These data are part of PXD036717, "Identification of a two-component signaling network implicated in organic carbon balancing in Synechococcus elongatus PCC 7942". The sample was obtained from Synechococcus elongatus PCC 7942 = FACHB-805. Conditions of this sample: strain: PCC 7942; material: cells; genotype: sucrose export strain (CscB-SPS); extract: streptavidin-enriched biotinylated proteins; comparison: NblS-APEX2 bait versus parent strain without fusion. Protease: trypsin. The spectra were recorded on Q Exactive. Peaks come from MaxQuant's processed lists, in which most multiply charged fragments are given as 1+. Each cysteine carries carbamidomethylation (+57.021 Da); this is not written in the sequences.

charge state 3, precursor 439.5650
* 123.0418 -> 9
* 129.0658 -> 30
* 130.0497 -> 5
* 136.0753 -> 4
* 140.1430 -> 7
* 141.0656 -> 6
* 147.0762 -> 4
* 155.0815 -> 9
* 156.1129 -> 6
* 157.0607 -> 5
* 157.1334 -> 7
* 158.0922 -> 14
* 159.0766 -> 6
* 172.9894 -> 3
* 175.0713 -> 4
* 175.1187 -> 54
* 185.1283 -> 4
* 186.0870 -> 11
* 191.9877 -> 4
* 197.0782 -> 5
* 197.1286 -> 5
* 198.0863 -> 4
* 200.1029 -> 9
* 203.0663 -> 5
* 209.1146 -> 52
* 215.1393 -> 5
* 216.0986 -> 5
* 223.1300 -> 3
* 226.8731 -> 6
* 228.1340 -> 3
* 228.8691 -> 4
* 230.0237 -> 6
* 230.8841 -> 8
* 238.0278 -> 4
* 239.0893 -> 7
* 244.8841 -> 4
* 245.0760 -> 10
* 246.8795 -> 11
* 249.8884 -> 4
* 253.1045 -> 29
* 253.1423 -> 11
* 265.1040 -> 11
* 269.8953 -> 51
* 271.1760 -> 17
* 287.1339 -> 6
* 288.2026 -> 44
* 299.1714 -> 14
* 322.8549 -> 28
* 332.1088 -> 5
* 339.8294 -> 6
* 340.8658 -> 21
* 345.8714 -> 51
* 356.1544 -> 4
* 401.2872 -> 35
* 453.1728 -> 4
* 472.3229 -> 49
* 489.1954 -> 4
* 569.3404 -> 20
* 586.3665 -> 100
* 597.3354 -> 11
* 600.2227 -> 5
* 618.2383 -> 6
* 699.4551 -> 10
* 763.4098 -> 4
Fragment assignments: 175.1187 is y1, 288.2026 is y2, 401.2872 is y3, 472.3229 is y4, 586.3665 is y5, 699.4551 is y6, 129.0658 is b2, 200.1029 is b3, 287.1339 is b4, 489.1954 is b6, 618.2383 is b7, 158.0922 is y1-NH3, 271.1760 is y2-NH3, 569.3404 is y5-NH3, 356.1544 is b5-H2O, 600.2227 is b7-H2O, 141.0656 is AS-H2O internal, 147.0762 is SS-CO internal, 157.0607 is SS-H2O internal, 157.1334 is AI-CO internal, 159.0766 is AS internal, 175.0713 is SS internal, 185.1283 is AI internal, 186.0870 is NA internal, 198.0863 is GAS-H2O internal, 203.0663 is SD internal, 216.0986 is GAS internal, 228.1340 is IN internal, 245.0760 is DE internal, 299.1714 is INA internal, 332.1088 is SDE internal
Best hit: AGASSDEINAIIR
Posterior probability: 0.99
Lower-ranked matches: -
Modified residues: none
Elemental formula: C54H93N17O21
Calculated monoisotopic mass: 1315.6732 Da
Precursor error: -0.0 ppm
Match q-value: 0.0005
Precursor neutral mass: 1315.673 Da